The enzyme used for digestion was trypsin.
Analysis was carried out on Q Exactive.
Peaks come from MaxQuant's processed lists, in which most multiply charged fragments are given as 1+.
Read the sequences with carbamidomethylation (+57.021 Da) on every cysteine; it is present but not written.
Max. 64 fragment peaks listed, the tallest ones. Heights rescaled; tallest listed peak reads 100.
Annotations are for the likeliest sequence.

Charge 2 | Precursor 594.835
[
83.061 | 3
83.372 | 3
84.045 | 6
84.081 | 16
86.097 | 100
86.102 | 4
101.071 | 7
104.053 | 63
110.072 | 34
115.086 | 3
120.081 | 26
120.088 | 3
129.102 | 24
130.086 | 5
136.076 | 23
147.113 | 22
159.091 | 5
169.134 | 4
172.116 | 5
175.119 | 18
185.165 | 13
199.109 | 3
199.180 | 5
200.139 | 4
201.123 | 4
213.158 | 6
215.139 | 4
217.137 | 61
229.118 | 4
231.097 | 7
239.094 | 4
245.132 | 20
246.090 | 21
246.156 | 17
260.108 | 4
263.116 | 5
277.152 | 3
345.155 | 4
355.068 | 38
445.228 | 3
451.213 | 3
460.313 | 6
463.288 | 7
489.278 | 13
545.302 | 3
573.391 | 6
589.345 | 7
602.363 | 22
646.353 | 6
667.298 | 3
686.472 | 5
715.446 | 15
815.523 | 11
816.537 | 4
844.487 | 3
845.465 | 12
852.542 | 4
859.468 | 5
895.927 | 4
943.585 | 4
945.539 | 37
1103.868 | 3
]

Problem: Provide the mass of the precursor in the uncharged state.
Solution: M = (m/z − 1.00728) × 2 = 1187.655 Da.

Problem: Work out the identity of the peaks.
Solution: 84.045 = imm E-H2O, 84.081 = imm K-NH3, 86.097 = imm L/I, 101.071 = imm Q, 104.053 = imm M, 129.102 = y_1-H2O+, 130.086 = y_1-NH3+, 147.113 = y_1+, 246.090 = b_3+, 460.313 = y_4+, 463.288 = y_8-H2O++, 573.391 = y_5+, 815.523 = y_7+, 943.585 = y_8+

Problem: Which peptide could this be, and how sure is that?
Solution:
  GGMQELISLIK - 99%

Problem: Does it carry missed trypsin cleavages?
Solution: Zero.

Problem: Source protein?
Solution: Replication factor C subunit 1 (NEMVEDRAFT_v1g132328, A7SUL3), residues 368 to 378.

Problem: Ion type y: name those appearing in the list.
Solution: y1, y4, y5, y7 and y8.